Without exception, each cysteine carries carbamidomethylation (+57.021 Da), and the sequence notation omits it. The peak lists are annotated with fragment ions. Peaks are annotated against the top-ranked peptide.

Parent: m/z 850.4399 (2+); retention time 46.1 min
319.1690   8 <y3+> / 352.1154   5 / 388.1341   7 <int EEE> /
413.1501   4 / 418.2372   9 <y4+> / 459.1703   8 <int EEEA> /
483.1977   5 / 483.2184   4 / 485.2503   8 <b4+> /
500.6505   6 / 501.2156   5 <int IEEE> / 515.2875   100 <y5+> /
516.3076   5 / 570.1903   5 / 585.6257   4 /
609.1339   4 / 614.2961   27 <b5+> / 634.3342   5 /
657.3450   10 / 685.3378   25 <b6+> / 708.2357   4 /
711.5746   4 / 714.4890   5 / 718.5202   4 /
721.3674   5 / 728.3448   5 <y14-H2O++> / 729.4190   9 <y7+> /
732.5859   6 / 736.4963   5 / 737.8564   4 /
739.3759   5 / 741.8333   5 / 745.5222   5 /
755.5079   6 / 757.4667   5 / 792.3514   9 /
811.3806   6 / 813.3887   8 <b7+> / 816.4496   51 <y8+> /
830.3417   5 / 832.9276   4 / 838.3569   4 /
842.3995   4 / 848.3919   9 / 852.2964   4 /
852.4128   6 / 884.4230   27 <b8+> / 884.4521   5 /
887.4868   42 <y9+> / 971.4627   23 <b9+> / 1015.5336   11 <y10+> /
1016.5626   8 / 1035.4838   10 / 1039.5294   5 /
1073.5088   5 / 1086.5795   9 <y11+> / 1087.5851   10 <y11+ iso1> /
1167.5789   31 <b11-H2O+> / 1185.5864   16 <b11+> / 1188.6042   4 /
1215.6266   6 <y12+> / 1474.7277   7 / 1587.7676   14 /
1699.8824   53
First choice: LIEEEAQASTIPVGSR
Probability correct: 0.99
Modifications: none
Elemental formula: C72H122N20O27
Calculated mass: 1698.8788 Da
Share of listed intensity explained: 61%
Bonds covered: 9 of 15
From protein: Tubulin-folding cofactor B (TBCB, Q5E951)
Species: Bos taurus
Measured neutral mass: 1698.865 Da

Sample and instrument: The sample under study is from Bos taurus. Protease for the digest: trypsin. Spectra were acquired on timsTOF Pro.